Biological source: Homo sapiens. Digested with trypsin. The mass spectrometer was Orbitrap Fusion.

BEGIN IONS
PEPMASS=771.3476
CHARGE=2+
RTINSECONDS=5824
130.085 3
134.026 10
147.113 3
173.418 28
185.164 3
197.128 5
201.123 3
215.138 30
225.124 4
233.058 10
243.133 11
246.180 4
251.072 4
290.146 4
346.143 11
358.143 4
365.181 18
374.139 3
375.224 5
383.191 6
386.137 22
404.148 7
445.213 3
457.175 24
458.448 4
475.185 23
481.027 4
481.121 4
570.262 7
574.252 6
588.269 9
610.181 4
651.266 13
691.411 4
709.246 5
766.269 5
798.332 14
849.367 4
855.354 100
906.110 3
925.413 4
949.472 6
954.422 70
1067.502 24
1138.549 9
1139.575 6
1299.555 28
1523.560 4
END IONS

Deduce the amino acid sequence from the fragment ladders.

With m/z 771.3476 and charge 2+, the precursor has a neutral mass of 1540.681 Da.

y ions read from the C-terminal end; the starting point is water plus a proton (19.018):
y1 147.113: +128.095 = K
y2 246.180: +99.067 = V
y3 375.224: +129.044 = E
y5 651.266: +276.042 = a gap that fits C(+58.01) + D (order open)
y6 798.332: +147.066 = F
y7 855.354: +57.022 = G
y8 954.422: +99.068 = V
y9 1067.502: +113.080 = L/I
y10 1138.549: +71.047 = A
y11 1299.555: +161.006 = C(+58.01)
Between the last y ion and the whole peptide (MH+): 242.13 = a gap that fits E + L/I, or K + N (order open)

The b-ion series, read from the N-terminus, with a start of 1.007 (one proton):
b2 243.133: +242.126 = a gap that fits E + L/I, or K + N (order open)
b3 404.148: +161.015 = C(+58.01)
b4 475.185: +71.037 = A
b5 588.269: +113.084 = L/I

That gives <gap 242.126>C[Carboxymethyl]ALVGF<gap 276.042>EVK; these steps do not settle the rest. Any L could be I.

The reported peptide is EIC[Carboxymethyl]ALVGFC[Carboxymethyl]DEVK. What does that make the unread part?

242.126 Da is EI, whose residues add up to 242.127.
276.042 Da is C[Carboxymethyl]D, whose residues add up to 276.042.
Whole peptide: calculated 1540.679 Da, measured 1540.681.

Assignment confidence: 99%
Matched peaks: [(130.085, "y1-NH3"), (147.113, "y1"), (215.138, "a2"), (225.124, "b2-H2O"), (233.058, "int(C[Carboxymethyl]A)"), (243.133, "b2"), (246.180, "y2"), (346.143, "int(IC[Carboxymethyl]A)"), (375.224, "y3"), (386.137, "b3-H2O"), (404.148, "b3"), (445.213, "int(C[Carboxymethyl]ALV)"), (457.175, "b4-H2O"), (475.185, "b4"), (570.262, "b5-H2O"), (588.269, "b5"), (651.266, "y5"), (798.332, "y6"), (855.354, "y7"), (954.422, "y8"), (1067.502, "y9"), (1138.549, "y10"), (1299.555, "y11")]